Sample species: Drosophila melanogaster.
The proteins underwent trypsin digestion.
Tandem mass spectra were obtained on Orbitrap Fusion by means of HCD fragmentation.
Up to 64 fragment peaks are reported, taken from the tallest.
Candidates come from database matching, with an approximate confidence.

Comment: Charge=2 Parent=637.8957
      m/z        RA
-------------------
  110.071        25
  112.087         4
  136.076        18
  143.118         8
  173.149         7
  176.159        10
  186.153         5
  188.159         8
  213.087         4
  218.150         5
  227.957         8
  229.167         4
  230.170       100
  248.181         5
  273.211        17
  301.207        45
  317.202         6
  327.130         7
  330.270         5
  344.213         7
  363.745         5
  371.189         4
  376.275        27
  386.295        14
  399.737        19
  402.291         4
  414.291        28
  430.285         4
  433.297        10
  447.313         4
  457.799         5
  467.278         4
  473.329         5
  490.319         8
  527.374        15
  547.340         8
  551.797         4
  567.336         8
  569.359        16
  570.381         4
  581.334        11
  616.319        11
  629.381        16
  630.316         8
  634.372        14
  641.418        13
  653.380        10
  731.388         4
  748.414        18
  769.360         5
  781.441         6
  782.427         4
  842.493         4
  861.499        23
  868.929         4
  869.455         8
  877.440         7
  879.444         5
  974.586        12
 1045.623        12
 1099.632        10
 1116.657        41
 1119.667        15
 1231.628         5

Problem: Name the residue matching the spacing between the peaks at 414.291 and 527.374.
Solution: Gap 113.083: leucine or isoleucine (L/I), residue mass 113.084.

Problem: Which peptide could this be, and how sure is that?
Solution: [+229.1629]-AILNSNGK[+229.1629]
Confidence in the match: 99%

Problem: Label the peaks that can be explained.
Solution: tag ion (230.170); a1 (273.211); b1 (301.207); y1 (376.275); a2 (386.295); b2 (414.291); y2 (433.297); b3 (527.374); y3 (547.340); prec-NH3++ (629.381); y4 (634.372); b4 (641.418); y5-NH3 (731.388); y5 (748.414); b6 (842.493); y6 (861.499); y7 (974.586)

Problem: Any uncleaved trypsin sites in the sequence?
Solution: None were missed.

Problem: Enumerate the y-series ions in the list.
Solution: y1, y2, y3, y4, y5, y6 and y7.